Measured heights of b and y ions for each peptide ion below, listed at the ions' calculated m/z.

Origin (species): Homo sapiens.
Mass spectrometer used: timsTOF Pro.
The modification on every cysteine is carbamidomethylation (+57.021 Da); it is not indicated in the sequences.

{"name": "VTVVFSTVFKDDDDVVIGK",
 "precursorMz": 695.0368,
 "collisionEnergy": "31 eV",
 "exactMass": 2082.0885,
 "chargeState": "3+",
 "peak_list": {"300.192": [50, "b3"], "317.218": [63, "y3"], "515.355": [55, "y5"], "552.283": [53, "y10++"], "633.361": [44, "b6"], "725.875": [63, "y13++"], "727.364": [37, "b13++"], "769.391": [40, "y14++"], "842.925": [100, "y15++"], "860.436": [16, "y8"], "892.459": [34, "y16++"], "941.993": [34, "y17++"], "975.463": [38, "y9"], "980.545": [31, "b9"], "992.517": [38, "y18++"], "1103.558": [21, "y10"], "1250.626": [34, "y11"]}}

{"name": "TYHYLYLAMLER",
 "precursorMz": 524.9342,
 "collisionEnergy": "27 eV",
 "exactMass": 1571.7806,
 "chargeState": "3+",
 "peak_list": {"265.118": [74, "b2"], "417.246": [61, "y3"], "548.286": [66, "y4"], "565.241": [53, "b4"], "619.323": [60, "y5"], "678.325": [57, "b5"], "895.471": [50, "y7"], "954.472": [100, "b7"]}}

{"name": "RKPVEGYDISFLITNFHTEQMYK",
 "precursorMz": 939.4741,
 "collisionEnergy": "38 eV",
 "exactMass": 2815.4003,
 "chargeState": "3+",
 "peak_list": {"310.176": [94, "y2"], "529.785": [100, "b9++"], "646.835": [95, "b11++"], "667.389": [82, "b6"], "698.318": [58, "y5"], "703.377": [71, "b12++"], "759.919": [83, "b13++"], "799.365": [35, "y6"], "810.443": [74, "b14++"], "836.414": [91, "y13++"], "1083.493": [30, "y8"], "1104.027": [8, "y18++"], "1124.573": [84, "b19++"], "1298.583": [51, "y10"]}}

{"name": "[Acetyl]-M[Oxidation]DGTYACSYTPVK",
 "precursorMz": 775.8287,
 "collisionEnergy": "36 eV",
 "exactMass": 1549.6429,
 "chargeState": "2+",
 "peak_list": {"246.181": [59, "y2"], "343.234": [67, "y3"], "444.282": [55, "y4"], "694.377": [100, "y6"], "854.408": [80, "y7"], "925.445": [63, "y8"], "1189.556": [41, "y10"]}}

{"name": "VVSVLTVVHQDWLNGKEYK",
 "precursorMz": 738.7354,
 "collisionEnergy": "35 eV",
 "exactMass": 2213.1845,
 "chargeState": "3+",
 "peak_list": {"286.176": [81, "b3"], "439.219": [36, "y3"], "498.329": [91, "b5"], "567.314": [40, "y4"], "698.445": [32, "b7"], "758.881": [53, "y12++"], "858.939": [39, "y14++"], "915.481": [100, "y15++"], "965.015": [82, "y16++"], "1008.531": [60, "y17++"], "1037.542": [50, "y8"], "1152.568": [60, "y9"]}}

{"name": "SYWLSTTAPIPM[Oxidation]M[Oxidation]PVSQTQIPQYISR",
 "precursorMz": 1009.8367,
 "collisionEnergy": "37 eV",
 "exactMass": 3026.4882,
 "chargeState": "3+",
 "peak_list": {"437.182": [86, "b3"], "550.266": [86, "b4"], "637.298": [52, "b5"], "738.346": [83, "b6"], "832.427": [38, "y14++"], "839.393": [45, "b7"], "910.430": [13, "b8"], "954.471": [55, "y16++"], "1007.483": [100, "b9"], "1059.540": [44, "y18++"], "1095.058": [28, "y19++"], "1145.582": [66, "y20++"], "1196.106": [17, "y21++"], "1239.622": [74, "y22++"]}}

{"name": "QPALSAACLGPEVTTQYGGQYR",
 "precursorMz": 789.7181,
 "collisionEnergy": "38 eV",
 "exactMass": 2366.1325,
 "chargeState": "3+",
 "peak_list": {"338.182": [38, "y2"], "410.240": [86, "b4"], "466.241": [38, "y3"], "497.272": [13, "b5"], "523.262": [41, "y4"], "568.309": [49, "b6"], "580.284": [71, "y5"], "639.346": [44, "b7"], "651.310": [59, "y11++"], "699.836": [53, "y12++"], "728.347": [66, "y13++"], "743.347": [72, "y6"], "799.377": [38, "b8"], "871.406": [51, "y7"], "912.461": [60, "b9"], "969.482": [100, "b10"], "972.453": [19, "y8"], "1066.535": [14, "b11"], "1073.501": [36, "y9"], "1172.569": [75, "y10"], "1195.578": [26, "b12"], "1398.665": [32, "y12"]}}

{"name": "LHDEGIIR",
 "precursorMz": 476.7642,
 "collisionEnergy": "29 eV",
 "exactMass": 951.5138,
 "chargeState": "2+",
 "peak_list": {"251.150": [36, "b2"], "401.287": [35, "y3"], "458.309": [58, "y4"], "552.241": [34, "b5"], "587.351": [28, "y5"], "665.325": [23, "b6"], "702.378": [100, "y6"], "839.437": [33, "y7"]}}

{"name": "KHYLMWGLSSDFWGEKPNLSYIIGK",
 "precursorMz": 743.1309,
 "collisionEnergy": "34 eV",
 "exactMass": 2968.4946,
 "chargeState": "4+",
 "peak_list": {"266.161": [63, "b2"], "317.218": [58, "y3"], "429.224": [78, "b3"], "430.302": [9, "y4"], "458.729": [95, "b7++"], "515.271": [89, "b8++"], "542.309": [95, "b4"], "558.787": [79, "b9++"], "593.366": [56, "y5"], "659.816": [100, "b11++"], "659.872": [78, "y12++"], "673.349": [88, "b5"], "680.398": [34, "y6"], "752.912": [50, "y13++"], "826.390": [79, "b13++"], "826.446": [58, "y14++"], "859.428": [34, "b6"], "883.959": [81, "y15++"], "916.450": [86, "b7"], "927.475": [86, "y16++"], "970.991": [33, "y17++"], "1004.578": [84, "y9"], "1029.534": [42, "b8"], "1056.044": [86, "y19++"], "1116.566": [58, "b9"], "1132.672": [22, "y10"], "1149.084": [30, "y20++"], "1189.075": [69, "b20++"], "1318.625": [53, "b11"], "1318.737": [71, "y12"], "1504.816": [11, "y13"]}}

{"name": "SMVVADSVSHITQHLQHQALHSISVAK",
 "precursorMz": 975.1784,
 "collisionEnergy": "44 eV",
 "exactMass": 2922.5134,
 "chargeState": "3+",
 "peak_list": {"318.148": [38, "b3"], "404.250": [44, "y4"], "488.254": [71, "b5"], "784.936": [100, "y14++"], "854.509": [52, "y8"], "1013.472": [45, "b10"], "1053.605": [33, "y10"], "1117.611": [57, "y20++"], "1190.664": [34, "y11"], "1218.641": [23, "y22++"], "1254.159": [32, "y23++"], "1303.693": [43, "y24++"], "1304.158": [87, "b24++"], "1318.723": [41, "y12"]}}

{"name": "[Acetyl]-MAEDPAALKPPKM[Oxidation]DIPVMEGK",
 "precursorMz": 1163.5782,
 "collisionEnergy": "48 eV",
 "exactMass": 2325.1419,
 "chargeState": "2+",
 "peak_list": {"464.217": [39, "y4"], "660.339": [22, "y6"], "1163.577": [52, "b11"], "1163.580": [100, "y10"], "1260.633": [19, "y11"]}}

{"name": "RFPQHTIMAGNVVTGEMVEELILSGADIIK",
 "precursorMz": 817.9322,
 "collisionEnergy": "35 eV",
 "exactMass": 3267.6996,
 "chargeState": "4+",
 "peak_list": {"201.118": [31, "b3++"], "260.197": [49, "y2"], "384.201": [100, "b6++"], "488.308": [35, "y4"], "529.288": [39, "b4"], "570.293": [78, "b10++"], "616.366": [34, "y6"], "627.314": [58, "b11++"], "666.347": [39, "b5"], "676.848": [33, "b12++"], "703.398": [50, "y7"], "726.382": [60, "b13++"], "816.483": [65, "y8"], "869.938": [46, "b16++"], "880.479": [36, "b7"], "929.567": [51, "y9"], "935.459": [61, "b17++"], "1042.651": [33, "y10"], "1049.514": [25, "b19++"], "1082.556": [65, "b9"], "1114.035": [39, "b20++"], "1170.577": [17, "b21++"], "1171.693": [12, "y11"], "1227.119": [44, "b22++"], "1283.661": [50, "b23++"], "1300.736": [34, "y12"], "1451.758": [36, "b13"], "1561.804": [26, "b29++"]}}

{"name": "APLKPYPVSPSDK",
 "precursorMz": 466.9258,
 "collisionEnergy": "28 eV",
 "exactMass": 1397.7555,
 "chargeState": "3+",
 "peak_list": {"223.616": [71, "y4++"], "262.140": [40, "y2"], "349.172": [43, "y3"], "365.193": [75, "y7++"], "384.226": [77, "b7++"], "446.225": [81, "y4"], "533.257": [100, "y5"], "632.325": [45, "y6"], "670.392": [52, "b6"], "729.378": [99, "y7"], "866.513": [34, "b8"], "892.441": [41, "y8"], "989.494": [37, "y9"], "1230.673": [38, "y11"]}}